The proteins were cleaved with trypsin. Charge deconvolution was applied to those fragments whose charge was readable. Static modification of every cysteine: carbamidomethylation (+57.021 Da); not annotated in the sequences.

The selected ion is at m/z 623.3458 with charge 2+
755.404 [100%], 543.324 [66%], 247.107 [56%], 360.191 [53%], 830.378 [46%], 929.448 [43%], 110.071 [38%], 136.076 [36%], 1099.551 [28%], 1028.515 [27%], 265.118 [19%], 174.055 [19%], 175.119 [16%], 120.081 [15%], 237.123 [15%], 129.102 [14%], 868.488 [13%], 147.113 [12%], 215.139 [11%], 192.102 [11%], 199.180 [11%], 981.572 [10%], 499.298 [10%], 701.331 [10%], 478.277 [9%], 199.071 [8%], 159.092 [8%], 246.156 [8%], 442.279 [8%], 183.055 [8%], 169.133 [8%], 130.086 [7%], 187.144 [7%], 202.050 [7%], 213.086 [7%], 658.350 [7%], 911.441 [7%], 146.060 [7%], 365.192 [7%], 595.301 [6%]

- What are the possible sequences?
  YTLLPDTPLGR
Confidence: 99%
Alternative assignments: none

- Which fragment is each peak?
  136.076 -> immonium Y | 175.119 -> y1+ | 187.144 -> int. TL-CO | 213.086 -> int. PD | 215.139 -> int. TL | 237.123 -> a2+ | 247.107 -> b2-H2O+ | 265.118 -> b2+ | 360.191 -> b3-H2O+ | 442.279 -> y4+ | 543.324 -> y5+ | 658.350 -> y6+ | 755.404 -> y7+ | 868.488 -> y8+ | 981.572 -> y9+

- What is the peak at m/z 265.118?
  m/z 265.118 is labelled b2+, which refers to the first 2 residues (YT), charge 1+.

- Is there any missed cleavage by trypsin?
  Zero missed sites.

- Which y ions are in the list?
  y1, y4, y5, y6, y7, y8 and y9.

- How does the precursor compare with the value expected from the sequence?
  The m/z calculates to 623.3455, so the error is +0.4 ppm.